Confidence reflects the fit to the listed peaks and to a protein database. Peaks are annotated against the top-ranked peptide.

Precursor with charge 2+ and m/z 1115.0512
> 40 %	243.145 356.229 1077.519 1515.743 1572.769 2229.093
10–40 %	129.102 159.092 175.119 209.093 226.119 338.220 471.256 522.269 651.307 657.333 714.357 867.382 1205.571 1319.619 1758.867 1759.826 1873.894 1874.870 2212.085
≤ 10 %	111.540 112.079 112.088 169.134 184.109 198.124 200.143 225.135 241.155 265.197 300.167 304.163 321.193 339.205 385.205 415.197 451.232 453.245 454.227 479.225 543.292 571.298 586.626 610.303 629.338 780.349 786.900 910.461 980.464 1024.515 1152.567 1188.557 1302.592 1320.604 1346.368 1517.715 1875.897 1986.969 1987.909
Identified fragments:
175.119: y1 +R
304.163: y2 +E
451.232: y3 +F
522.269: y4 +A
651.307: y5 +E
780.349: y6 +E
867.382: y7 +S
980.464: y8 +I
1077.519: y9 +P
1205.571: y10 +Q
1319.619: y11 +N
1515.743: y13 +PV
1572.769: y14 +G
786.900: y14++
1758.867: y15 +W
1873.894: y16 +D
1986.969: y17 +I
243.145: b2 +NK
356.229: b3 +I
471.256: b4 +D
657.333: b5 +W
714.357: b6 +G
910.461: b8 +PV
1024.515: b9 +N
1152.567: b10 +Q
1188.557: y10-NH3
1302.592: y11-NH3
225.135: b2-H2O
226.119: b2-NH3
338.220: b3-H2O
339.205: b3-NH3
453.245: b4-H2O
454.227: b4-NH3
629.338: a5
2229.093: prec
415.197: int. IDW
543.292: int. KIDW
112.088: imm(R-NH3)
159.092: imm(W)
Interpretation: NKIDWGPVNQPISEEAFER
How sure: 99%
Mods: none; Share of listed intensity explained: 80%; Backbone bonds with an ion: 16 of 18; Species: Bacillus subtilis; Measured neutral mass: 2228.088 Da; Residues whose order the peaks leave open: N1-K2, P7-V8

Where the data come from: Sample source (organism): Bacillus subtilis subsp. subtilis str. 168. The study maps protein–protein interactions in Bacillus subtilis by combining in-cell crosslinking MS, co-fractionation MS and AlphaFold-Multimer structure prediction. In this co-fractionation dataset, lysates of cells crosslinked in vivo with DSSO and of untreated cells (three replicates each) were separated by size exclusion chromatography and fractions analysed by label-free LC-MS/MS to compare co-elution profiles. Experimental condition: strain: 168. The peptides result from digestion with trypsin. The spectra were recorded on Q Exactive.